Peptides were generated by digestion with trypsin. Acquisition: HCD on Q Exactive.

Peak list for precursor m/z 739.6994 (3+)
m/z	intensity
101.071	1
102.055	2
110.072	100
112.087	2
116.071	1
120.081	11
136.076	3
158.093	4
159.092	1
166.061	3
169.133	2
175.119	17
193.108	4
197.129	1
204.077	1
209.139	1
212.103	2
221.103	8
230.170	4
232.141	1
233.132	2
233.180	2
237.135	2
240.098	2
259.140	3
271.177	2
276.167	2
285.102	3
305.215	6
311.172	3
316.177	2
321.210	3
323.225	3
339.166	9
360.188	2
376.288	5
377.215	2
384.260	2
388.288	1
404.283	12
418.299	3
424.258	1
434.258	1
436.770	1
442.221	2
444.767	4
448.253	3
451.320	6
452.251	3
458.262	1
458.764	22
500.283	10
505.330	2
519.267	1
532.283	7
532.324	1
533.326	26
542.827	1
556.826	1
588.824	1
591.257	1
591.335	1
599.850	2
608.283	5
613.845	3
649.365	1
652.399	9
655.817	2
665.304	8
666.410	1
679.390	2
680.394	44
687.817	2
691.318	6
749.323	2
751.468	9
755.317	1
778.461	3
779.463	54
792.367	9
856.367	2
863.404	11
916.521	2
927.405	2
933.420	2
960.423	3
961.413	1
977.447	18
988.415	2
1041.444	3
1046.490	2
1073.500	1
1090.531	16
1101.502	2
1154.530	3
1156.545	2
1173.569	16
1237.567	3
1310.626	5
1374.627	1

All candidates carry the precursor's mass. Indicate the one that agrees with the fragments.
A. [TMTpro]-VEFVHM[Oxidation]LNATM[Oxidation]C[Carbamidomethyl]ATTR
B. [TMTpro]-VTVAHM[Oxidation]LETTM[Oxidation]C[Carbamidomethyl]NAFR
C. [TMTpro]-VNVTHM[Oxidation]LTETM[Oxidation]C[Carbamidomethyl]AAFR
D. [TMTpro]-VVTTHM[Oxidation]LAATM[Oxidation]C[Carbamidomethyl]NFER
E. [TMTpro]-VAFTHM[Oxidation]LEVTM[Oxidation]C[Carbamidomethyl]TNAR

It's A: [TMTpro]-VEFVHM[Oxidation]LNATM[Oxidation]C[Carbamidomethyl]ATTR. The number of matched b and y ions is 18 for A, 3 for B, 3 for C, 2 for D and 2 for E.

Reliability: 99%
Annotation: y1 = 175.119, y2 = 276.167, y3 = 377.215, y4 = 448.253, y5 = 608.283, y6 = 755.317, y7 = 856.367, y8 = 927.405, y9 = 1041.444, y10 = 1154.530, b1 = 404.283, b2 = 533.326, b3 = 680.394, b4 = 779.463, b5 = 916.521, b5^2 = 458.764, b6^2 = 532.283, b7^2 = 588.824, y1-NH3 = 158.093, y2-NH3 = 259.140, y3-NH3 = 360.188, y5-NH3 = 591.257, y6-CH4SO = 691.318, y7-CH4SO = 792.367, y8-CH4SO = 863.404, y9-CH4SO = 977.447, y10-CH4SO = 1090.531, y11-CH4SO = 1237.567, y12-CH4SO = 1374.627, a1 = 376.288, a2 = 505.330, a3 = 652.399, a4 = 751.468, internal VH-CO = 209.139, internal VH = 237.135, internal HM[Oxidation] = 285.102, imm. E = 102.055, imm. H = 110.072, imm. R-NH3 = 112.087, imm. F = 120.081, intact tag = 305.215